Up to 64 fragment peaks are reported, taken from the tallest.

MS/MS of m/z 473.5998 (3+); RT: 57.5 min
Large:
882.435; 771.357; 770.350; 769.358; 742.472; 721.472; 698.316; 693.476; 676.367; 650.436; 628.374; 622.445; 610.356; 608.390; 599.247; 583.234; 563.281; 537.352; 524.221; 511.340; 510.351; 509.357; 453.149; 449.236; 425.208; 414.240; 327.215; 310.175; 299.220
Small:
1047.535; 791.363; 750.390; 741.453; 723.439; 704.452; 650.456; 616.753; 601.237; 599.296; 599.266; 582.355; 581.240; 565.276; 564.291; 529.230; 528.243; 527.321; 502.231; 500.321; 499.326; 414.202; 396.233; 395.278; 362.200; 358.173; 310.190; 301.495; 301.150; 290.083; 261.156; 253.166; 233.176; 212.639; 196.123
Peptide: GRLPLLAVC[+71.0371]DYK
Match probability: 99%
Theoretical neutral mass: 1417.7752 Da
Error: +1.7 ppm
Share of listed intensity explained: 59%
Bonds covered: 8 of 11
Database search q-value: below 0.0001
Source protein: Plectin (PLEC, Q15149)
Residues: 942-953
Neutral mass: 1417.778 Da
Order taken from the database: G1-L3, Y11-K12
Assignments: 310.175 -> y2; 425.208 -> y3; 599.247 -> y4; 698.316 -> y5; 769.358 -> y6; 882.435 -> y7; 327.215 -> b3; 212.639 -> b4 2+; 537.352 -> b5; 650.436 -> b6; 721.472 -> b7; 581.240 -> y4-H2O; 310.190 -> b3-NH3; 704.452 -> b7-NH3; 299.220 -> a3; 509.357 -> a5; 622.445 -> a6; 693.476 -> a7; 290.083 -> internal C[+71.0371]D
Probable co-eluting peptide: KGDILTLLNSTNK [z=3] - 261.156 -> y2; 301.150 -> b3; 449.236 -> y4; 527.321 -> b5; 563.281 -> y5; 676.367 -> y6; 741.453 -> b7

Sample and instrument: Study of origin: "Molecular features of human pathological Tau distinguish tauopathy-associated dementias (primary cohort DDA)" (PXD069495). organism=Homo sapiens. Pathological Tau was isolated from post-mortem brains of people with different tauopathies (Alzheimer disease, familial AD, chronic traumatic encephalopathy, corticobasal degeneration, Pick's disease, progressive supranuclear palsy, dementia with Lewy bodies) and healthy controls to map disease-specific post-translational modifications. This subset holds data-dependent acquisition runs of sarkosyl-insoluble Tau fractions from Alzheimer disease and chronic traumatic encephalopathy cases. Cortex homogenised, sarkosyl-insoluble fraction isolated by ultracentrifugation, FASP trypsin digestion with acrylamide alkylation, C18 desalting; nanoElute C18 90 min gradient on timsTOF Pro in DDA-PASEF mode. Recorded for this sample: material: cerebral cortex; clinical group: Alzheimer disease; extract: sarkosyl-insoluble fraction. enzyme=trypsin. The mass spectrometer used for acquisition was timsTOF Pro.